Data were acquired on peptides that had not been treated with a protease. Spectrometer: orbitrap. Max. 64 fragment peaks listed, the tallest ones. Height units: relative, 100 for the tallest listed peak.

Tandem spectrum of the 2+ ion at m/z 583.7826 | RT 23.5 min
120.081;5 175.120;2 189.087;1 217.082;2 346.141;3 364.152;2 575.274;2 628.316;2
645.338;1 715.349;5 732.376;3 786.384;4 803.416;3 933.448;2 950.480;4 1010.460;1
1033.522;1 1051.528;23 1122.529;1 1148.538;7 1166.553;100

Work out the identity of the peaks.
* 175.120 = y1 +R
* 645.338 = y6
* 732.376 = y7 +S
* 803.416 = y8 +A
* 950.480 = y9 +F
* 1051.528 = y10 +T
* 217.082 = b2 +DT
* 364.152 = b3 +F
* 628.316 = y6-NH3
* 715.349 = y7-NH3
* 786.384 = y8-NH3
* 933.448 = y9-NH3
* 1033.522 = y10-H2O
* 346.141 = b3-H2O
* 189.087 = a2
* 575.274 = prec-NH3++
* 1166.553 = prec
* 120.081 = imm F

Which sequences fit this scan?
- DTFASGGERAR (confidence 99%)

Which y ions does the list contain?
y1, y6, y7, y8, y9 and y10.

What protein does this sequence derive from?
TGF-beta-activated kinase 1 and MAP3K7-binding protein 1 (TAB1, Q15750), residues 340 to 350.

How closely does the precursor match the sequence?
The error is +2.6 ppm, given a calculated m/z of 583.7811.

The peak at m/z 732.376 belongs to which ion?
It is y7 at m/z 732.376: the last 7 residues (SGGERAR), charge 1+.